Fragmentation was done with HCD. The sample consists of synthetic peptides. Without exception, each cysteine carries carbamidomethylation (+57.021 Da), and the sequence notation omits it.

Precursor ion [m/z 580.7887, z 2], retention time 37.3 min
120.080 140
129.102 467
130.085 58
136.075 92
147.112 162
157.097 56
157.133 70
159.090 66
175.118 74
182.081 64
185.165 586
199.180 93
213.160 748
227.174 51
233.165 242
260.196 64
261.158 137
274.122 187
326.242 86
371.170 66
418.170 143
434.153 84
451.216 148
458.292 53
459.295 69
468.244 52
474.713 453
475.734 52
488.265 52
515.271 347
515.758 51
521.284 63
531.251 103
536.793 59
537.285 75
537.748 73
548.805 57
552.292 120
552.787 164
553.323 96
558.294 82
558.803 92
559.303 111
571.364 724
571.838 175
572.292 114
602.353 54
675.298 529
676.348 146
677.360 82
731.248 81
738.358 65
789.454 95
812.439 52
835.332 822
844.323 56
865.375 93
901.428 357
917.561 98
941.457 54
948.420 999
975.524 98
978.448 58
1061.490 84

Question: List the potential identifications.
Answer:
1) VLLCCPGWR: 99%

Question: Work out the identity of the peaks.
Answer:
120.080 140 unknown
129.102 467 unknown
130.085 58 unknown
136.075 92 unknown
147.112 162 unknown
157.097 56 unknown
157.133 70 unknown
159.090 66 imm(W)
175.118 74 y1
182.081 64 unknown
185.165 586 a2
199.180 93 int LL-28
213.160 748 b2
227.174 51 int LL
233.165 242 unknown
260.196 64 unknown
261.158 137 unknown
274.122 187 int LC
326.242 86 b3
371.170 66 unknown
418.170 143 y6^2
434.153 84 int LCC
451.216 148 unknown
458.292 53 unknown
459.295 69 unknown
468.244 52 unknown
474.713 453 y7^2
475.734 52 unknown
488.265 52 unknown
515.271 347 y4
515.758 51 unknown
521.284 63 unknown
531.251 103 y8^2
536.793 59 unknown
537.285 75 unknown
537.748 73 unknown
548.805 57 unknown
552.292 120 unknown
552.787 164 unknown
553.323 96 unknown
558.294 82 unknown
558.803 92 unknown
559.303 111 unknown
571.364 724 unknown
571.838 175 unknown
572.292 114 unknown
602.353 54 unknown
675.298 529 y5
676.348 146 unknown
677.360 82 unknown
731.248 81 unknown
738.358 65 unknown
789.454 95 unknown
812.439 52 unknown
835.332 822 y6
844.323 56 unknown
865.375 93 unknown
901.428 357 unknown
917.561 98 unknown
941.457 54 unknown
948.420 999 y7
975.524 98 unknown
978.448 58 unknown
1061.490 84 y8

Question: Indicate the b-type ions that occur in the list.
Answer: b2 and b3.